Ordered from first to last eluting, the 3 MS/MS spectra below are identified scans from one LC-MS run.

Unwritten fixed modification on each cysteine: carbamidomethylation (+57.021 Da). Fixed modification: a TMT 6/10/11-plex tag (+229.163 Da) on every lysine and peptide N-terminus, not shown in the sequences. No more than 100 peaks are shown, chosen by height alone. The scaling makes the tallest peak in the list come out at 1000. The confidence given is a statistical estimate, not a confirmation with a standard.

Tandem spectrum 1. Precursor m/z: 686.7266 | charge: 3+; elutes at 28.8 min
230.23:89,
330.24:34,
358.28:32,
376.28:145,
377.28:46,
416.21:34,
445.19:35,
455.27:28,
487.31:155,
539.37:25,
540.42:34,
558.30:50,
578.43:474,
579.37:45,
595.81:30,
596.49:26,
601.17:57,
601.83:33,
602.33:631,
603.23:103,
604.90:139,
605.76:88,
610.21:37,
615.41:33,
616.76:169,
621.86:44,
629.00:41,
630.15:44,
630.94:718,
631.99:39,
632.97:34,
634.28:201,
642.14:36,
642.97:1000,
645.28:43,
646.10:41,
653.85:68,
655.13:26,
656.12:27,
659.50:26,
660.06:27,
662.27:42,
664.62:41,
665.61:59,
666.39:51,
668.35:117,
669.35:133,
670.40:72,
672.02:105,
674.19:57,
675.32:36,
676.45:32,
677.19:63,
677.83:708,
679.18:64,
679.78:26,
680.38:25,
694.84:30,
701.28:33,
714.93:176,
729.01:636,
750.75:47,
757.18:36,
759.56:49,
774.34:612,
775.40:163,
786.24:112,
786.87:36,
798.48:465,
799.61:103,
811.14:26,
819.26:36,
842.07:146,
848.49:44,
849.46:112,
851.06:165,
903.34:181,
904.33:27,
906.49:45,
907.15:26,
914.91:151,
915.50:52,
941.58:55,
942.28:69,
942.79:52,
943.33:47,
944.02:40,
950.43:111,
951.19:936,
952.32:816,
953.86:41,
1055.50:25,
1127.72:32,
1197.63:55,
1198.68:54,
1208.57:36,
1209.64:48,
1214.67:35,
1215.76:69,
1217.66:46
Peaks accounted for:
y1 +K 376.28
y3 +PE 602.33
y5 +PV 798.48
y6^2+ +K 578.43
y7^2+ +E 642.97
y10^2+ +ATD 786.24
y11^2+ +E 851.06
b3 +QEA 558.30
b5 +TD 774.34
b6 +E 903.34
b7^2+ +K 630.94
b9^2+ +PV 729.01
b2 or y2-H2O 487.31
b11^2+ or y11-H2O^2+ 842.07
y1 M+1 377.28
y3 M+1 603.23
b5 M+1 775.40
y5 M+1 799.61
b6 M+1 904.33
Suggested sequence: QEATDEKPVPEK
How sure: 0.99
Formula: C82[13C]12H155N18[15N]3O29 | Calculated mass: 2057.1613 Da | Protein: Proliferation marker protein Ki-67 (Mki67, E9PVX6)

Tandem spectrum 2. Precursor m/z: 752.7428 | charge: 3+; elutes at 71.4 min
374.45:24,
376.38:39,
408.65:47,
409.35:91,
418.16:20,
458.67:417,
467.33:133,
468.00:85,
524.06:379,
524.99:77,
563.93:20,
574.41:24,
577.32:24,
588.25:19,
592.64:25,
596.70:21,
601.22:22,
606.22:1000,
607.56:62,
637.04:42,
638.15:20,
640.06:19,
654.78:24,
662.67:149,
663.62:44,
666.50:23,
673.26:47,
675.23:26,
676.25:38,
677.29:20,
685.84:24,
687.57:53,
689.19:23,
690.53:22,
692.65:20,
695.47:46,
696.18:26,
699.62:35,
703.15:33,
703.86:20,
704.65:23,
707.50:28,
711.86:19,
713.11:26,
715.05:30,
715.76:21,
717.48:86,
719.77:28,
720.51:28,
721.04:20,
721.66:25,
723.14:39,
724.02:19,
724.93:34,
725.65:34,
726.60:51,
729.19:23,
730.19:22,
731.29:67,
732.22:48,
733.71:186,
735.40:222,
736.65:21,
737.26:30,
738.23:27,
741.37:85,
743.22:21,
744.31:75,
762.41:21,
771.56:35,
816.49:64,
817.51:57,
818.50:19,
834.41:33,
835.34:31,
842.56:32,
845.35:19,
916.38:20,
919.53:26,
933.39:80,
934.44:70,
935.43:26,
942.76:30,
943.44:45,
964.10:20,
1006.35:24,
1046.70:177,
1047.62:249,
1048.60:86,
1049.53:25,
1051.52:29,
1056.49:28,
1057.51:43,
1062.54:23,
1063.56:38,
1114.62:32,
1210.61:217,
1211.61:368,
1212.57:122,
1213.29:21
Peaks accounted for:
y5 574.41
y10 1056.49
y12 +PG 1210.61
y12^2+ 606.22
y13^2+ +L 662.67
b3 +SFL 577.32
b7^2+ 467.33
b8 +L 1046.70
b8^2+ 524.06
b13^2+ 735.40
Suggested sequence: SFLVASVLPGPDGNVNSPTR
How sure: 0.90
Formula: C97[13C]4H163N26[15N]O31 | Calculated mass: 2255.2113 Da | Protein: Pogo transposable element with ZNF domain (Pogz, Q8BZH4)

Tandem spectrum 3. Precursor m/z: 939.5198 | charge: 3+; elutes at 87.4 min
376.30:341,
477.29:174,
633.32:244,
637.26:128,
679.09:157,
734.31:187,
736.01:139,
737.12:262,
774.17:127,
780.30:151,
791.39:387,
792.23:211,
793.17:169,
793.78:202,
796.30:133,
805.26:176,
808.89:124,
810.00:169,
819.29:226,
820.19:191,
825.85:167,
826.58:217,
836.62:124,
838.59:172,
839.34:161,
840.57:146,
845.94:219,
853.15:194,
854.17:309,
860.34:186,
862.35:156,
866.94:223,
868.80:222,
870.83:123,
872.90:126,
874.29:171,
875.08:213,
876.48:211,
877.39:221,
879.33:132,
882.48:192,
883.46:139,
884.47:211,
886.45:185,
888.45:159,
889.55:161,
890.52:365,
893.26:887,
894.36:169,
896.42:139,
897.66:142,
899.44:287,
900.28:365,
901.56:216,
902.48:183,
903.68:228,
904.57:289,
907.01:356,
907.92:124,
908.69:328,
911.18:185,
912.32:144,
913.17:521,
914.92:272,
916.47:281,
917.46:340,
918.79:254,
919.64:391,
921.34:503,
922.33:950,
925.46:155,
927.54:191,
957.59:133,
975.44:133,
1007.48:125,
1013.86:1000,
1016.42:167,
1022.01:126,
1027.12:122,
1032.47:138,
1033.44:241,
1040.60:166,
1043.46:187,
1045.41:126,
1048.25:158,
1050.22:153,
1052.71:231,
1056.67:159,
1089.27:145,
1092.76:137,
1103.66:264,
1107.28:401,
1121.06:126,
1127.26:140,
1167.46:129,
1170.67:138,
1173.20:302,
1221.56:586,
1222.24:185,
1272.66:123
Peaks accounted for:
y1 +K 376.30
y2 +T 477.29
y5 +GEQ 791.39
y6 +L 904.57
y8 +AQ 1103.66
b9 1272.66
b11^2+ +EA 737.12
b14^2+ +LQA 893.26
b16^2+ +QL 1013.86
b19^2+ +GEQ 1170.67
b20^2+ +T 1221.56
y14^2+ or y6-H2O 886.45
y5 M+1 792.23
Suggested sequence: DTEMLLLQVEALQAQLGEQTK
How sure: 0.90
Formula: C117[13C]8H212N28[15N]2O40S | Calculated mass: 2815.5407 Da | Protein: Coiled-coil domain-containing protein 77 (Ccdc77, Q9CZH8)

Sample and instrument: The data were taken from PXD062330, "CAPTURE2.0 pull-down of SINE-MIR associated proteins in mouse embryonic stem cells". The sample material stems from Mus musculus. CAPTURE2.0 biotin pull-down eluates digested on S-Trap micro columns, TMTsixplex labelled and pooled; nanoLC on ACQUITY BEH C18 column coupled to Orbitrap Eclipse Tribrid, LC-MS/MS. Experimental condition: strain: embryonic stem cells; material: cells; extract: CAPTURE2.0 biotin pull-down (biotinylated dCas9 with MIR-targeting sgRNAs). Cleavage enzyme: trypsin. Instrument and fragmentation method: Orbitrap Eclipse, CID. Expect fragment mass errors of up to 0.5 m/z.